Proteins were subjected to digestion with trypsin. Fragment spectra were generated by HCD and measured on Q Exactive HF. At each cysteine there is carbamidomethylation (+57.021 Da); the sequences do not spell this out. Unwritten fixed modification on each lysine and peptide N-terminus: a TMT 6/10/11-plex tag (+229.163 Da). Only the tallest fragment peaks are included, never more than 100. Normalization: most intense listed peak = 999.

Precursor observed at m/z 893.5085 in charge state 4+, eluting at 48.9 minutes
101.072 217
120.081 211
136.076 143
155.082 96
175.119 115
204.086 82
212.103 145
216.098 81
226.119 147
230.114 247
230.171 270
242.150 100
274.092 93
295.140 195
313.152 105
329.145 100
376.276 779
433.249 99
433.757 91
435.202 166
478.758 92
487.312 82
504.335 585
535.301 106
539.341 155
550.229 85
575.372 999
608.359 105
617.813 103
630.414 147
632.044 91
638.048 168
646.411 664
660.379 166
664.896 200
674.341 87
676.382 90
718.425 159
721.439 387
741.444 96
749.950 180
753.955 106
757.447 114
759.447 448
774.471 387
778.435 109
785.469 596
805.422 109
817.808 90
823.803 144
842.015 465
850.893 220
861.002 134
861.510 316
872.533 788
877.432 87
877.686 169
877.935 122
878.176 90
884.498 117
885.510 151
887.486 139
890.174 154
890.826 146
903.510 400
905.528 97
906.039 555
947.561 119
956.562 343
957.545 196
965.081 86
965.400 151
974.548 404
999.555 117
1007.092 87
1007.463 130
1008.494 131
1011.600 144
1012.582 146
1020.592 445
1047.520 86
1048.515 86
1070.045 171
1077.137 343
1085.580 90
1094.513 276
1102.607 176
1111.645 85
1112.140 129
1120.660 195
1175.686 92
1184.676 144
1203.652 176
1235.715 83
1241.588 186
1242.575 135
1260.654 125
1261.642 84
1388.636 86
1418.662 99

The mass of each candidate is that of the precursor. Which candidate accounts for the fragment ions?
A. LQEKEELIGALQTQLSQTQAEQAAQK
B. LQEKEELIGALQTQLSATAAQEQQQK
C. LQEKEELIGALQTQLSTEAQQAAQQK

(A)
Per candidate, the matched b and y ions number 21 for A, 14 for B and 15 for C.

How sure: 99%
Fragment matches: y3 at 575.37, y1 at 376.28, y4 at 646.41, b10 2+ at 785.47, y2 at 504.34, b12 2+ at 906.04, b11 2+ at 842.02, b14 2+ at 1020.59, y7 at 974.55, y6 at 903.51, y5 at 774.47, b8 2+ at 721.44, b13 2+ at 956.56, b15 2+ at 1077.14, cleaved tag at 230.17, int(QT) at 230.11, immonium Q at 101.07, b7 2+ at 664.90, b16 2+ at 1120.66, b9 2+ at 749.95, y9 at 1203.65, y8 at 1102.61, int(QT-H2O) at 212.10, b17 2+ at 1184.68, b16-NH3 2+ at 1112.14, b13-H2O 2+ at 947.56, y5-NH3 at 757.45, b6 2+ at 608.36, int(LQ) at 242.15, int(QAE) at 329.15, y8-NH3 at 1085.58, b16-H2O 2+ at 1111.65, y2-NH3 at 487.31, int(SQ) at 216.10